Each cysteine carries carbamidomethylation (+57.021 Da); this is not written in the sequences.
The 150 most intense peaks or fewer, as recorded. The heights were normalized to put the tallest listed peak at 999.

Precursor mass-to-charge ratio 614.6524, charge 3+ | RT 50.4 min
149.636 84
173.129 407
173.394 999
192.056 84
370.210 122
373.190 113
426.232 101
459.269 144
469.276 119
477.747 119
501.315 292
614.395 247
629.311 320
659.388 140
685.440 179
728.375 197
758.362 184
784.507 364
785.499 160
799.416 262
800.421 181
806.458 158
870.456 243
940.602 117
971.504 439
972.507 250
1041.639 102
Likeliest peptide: SIGGTVNEITAAVCVLTH
P(correct): 90%
Next best: none
Modified residues: only the fixed ones
Explained intensity: 46%
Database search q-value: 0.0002
From protein: DUF929 domain-containing protein (FEAC_12650, A0A0D8FV04)
Location: 244-261
Organism: Ferrimicrobium acidiphilum
Observed mass: 1840.935 Da
Order not shown by the fragments: S1-E8, L16-H18
Peak labels:
y9+ 971.504
a2+ 173.129
y5+ 629.311
y7+ 799.416
y9+ isotope 972.507
y8+ 870.456
y6+ 728.375
b8+ 758.362
y7+ isotope 800.421
y3+ 370.210
y4+ 469.276
int CVL 373.190

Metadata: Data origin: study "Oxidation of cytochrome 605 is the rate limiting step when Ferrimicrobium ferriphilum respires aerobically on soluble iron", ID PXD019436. organism=Ferrimicrobium acidiphilum DSM 19497. Recorded for this sample: run type: fraction series; strain: DSM 19497; material: cells; fraction: basic reverse phase fraction 02. Protease used: trypsin. The peptide ions were fragmented by HCD; the mass spectrometer was Orbitrap Fusion.